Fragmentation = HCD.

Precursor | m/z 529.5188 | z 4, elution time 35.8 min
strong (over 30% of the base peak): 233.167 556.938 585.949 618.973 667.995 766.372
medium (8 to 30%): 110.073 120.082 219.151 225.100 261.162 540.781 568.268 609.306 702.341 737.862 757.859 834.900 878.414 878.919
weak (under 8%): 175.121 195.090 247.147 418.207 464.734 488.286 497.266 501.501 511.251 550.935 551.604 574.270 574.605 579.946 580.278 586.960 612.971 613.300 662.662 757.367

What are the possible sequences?
IFVSHGAGEHSGRYEELAR
Reliability: very strong

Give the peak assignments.
175.121	y1
488.286	y4
497.266	y8++
540.781	y9++
609.306	y10++
702.341	y12++
737.862	y13++
766.372	y14++
511.251	y14+++
834.900	y15++
556.938	y15+++
878.414	y16++
585.949	y16+++
618.973	y17+++
667.995	y18+++
261.162	b2
878.919	b16++
757.367	y14-H2O++
757.859	y14-NH3++
233.167	a2
195.090	int. HG
219.151	int. FV-CO
225.100	int. SH
247.147	int. FV
110.073	H immonium
120.082	F immonium

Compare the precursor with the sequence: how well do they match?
+7.9 ppm, based on a calculated m/z of 529.5146.

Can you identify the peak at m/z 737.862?
The identity of the m/z 737.862 peak is y13++: the last 13 residues (AGEHSGRYEELAR), charge 2+.

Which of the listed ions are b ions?
b2 and b16.

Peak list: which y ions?
y1, y4, y8, y9, y10, y12, y13, y14, y15, y16, y17 and y18.